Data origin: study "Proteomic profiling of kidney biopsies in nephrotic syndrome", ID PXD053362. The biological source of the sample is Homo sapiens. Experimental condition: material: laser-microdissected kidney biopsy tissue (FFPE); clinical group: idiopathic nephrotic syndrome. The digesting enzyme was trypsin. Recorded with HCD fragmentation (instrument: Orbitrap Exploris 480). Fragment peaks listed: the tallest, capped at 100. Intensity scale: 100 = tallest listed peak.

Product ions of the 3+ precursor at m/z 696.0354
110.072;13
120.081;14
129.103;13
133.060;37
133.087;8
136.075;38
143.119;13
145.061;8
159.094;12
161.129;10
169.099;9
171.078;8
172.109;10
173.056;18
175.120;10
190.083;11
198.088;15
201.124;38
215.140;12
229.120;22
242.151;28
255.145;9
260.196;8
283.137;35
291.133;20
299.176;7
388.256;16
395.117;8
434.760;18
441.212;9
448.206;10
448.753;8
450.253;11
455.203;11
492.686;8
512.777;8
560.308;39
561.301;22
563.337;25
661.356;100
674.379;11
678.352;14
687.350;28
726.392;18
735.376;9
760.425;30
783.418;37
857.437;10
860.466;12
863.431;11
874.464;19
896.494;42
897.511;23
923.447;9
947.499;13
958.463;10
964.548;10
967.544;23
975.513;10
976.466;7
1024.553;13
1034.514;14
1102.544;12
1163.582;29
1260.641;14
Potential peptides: unknown
Neutral mass: 2085.084 Da